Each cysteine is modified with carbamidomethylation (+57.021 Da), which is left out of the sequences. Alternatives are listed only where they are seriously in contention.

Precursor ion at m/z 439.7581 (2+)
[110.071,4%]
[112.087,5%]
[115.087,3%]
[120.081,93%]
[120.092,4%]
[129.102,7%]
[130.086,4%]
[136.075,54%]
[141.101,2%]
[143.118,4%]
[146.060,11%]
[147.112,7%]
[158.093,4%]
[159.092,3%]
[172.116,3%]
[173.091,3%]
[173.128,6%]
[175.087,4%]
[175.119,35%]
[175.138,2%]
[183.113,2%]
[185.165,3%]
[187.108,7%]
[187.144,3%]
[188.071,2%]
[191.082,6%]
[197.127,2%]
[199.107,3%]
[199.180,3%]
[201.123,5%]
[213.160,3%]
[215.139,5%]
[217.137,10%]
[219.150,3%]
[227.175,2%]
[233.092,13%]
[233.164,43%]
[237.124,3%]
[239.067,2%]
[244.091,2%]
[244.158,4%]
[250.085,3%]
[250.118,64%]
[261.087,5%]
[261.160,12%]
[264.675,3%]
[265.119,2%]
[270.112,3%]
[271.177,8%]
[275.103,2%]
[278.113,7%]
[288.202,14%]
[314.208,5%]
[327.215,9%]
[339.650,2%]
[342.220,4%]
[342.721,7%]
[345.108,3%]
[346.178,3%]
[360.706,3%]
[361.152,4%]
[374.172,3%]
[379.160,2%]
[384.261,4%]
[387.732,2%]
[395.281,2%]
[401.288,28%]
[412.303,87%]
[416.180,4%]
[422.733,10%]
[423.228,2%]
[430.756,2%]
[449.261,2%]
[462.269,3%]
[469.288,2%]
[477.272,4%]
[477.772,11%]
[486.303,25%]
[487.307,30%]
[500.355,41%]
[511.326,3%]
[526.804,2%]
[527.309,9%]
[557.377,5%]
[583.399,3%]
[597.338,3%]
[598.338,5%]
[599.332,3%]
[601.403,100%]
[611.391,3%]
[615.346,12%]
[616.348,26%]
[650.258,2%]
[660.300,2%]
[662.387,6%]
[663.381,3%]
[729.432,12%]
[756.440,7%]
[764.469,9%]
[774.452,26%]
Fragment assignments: 112.087 = immonium R-NH3; 136.075 = immonium Y; 158.093 = y1-NH3; 175.119 = y1; 250.118 = a2; 261.087 = b2-NH3; 271.177 = y2-NH3; 278.113 = b2; 288.202 = y2; 314.208 = int TVL; 361.152 = b3-H2O; 379.160 = b3; 384.261 = y3-NH3; 401.288 = y3; 430.756 = precursor-H2O^2+; 477.272 = int YTVL; 500.355 = y4; 601.403 = y5; 764.469 = y6
What it could be:
- NYTVLLR (near certain, 99%)
Modified residues: none; Elemental formula: C40H67N11O11; Share of listed intensity explained: 38%; Bonds covered: 6 of 6; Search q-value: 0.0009; Measured neutral mass: 877.502 Da

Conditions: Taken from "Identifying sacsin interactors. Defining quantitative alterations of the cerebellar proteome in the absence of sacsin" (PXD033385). Organisms in this study: Homo sapiens and Mus musculus. Sample conditions: strain: C57BL/6; material: cerebellum; genotype: wild type; extract: whole tissue lysate (8 M urea); method: Orbitrap Exploris 480. The peptides result from digestion with trypsin. Fragmentation technique: HCD.